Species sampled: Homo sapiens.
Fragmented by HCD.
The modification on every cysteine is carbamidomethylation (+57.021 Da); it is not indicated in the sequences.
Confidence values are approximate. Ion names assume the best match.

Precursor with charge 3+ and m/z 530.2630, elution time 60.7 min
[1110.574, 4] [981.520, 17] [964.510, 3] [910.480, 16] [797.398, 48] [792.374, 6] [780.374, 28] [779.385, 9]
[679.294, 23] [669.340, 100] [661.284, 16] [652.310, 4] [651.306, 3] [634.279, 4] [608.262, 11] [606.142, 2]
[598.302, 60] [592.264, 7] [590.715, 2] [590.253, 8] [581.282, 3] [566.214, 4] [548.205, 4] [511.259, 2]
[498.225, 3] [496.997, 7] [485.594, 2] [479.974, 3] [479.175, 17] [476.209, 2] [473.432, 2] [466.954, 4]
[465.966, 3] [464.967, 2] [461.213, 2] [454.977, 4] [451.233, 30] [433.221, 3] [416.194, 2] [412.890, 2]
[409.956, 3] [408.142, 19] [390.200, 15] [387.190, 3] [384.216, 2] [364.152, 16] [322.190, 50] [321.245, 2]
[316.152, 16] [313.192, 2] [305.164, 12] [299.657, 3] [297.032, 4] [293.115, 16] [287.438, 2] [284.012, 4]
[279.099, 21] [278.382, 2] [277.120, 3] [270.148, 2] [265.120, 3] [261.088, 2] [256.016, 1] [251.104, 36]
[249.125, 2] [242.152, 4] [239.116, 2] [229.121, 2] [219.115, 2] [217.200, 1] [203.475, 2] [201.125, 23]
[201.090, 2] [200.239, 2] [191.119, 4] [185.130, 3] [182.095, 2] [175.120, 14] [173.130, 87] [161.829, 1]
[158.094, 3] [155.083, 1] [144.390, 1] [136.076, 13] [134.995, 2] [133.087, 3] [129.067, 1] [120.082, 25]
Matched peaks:
175.120 y1 +R
322.190 y2 +F
451.233 y3 +E
598.302 y4 +F
299.657 y4++
669.340 y5 +A
797.398 y6 +Q
910.480 y7 +L
981.520 y8 +A
1110.574 y9 +E
201.125 b2 +SL
316.152 b3 +D
608.262 b5 +YE
679.294 b6 +A
792.374 b7 +L
158.094 y1-NH3
305.164 y2-NH3
433.221 y3-H2O
581.282 y4-NH3
652.310 y5-NH3
779.385 y6-H2O
780.374 y6-NH3
390.200 y6-H2O++
590.253 b5-H2O
661.284 b6-H2O
173.130 a2
651.306 a6
185.130 int AL
191.119 int AF-CO
201.090 int EA
219.115 int AF
229.121 int LD
242.152 int LQ
249.125 int FE-CO
251.104 int DY-CO
265.120 int YE-CO
277.120 int FE
279.099 int DY
293.115 int YE
364.152 int YEA
408.142 int DYE
120.082 F immonium
136.076 Y immonium
Candidate peptides: {"SLDYEALQAFEFR": "confident, 99%"}
Modified residues: none | Molecular formula: C73H105N17O23 | Theoretical neutral mass: 1587.7569 Da | Bond coverage: 11 of 12 | Precursor neutral mass: 1587.767 Da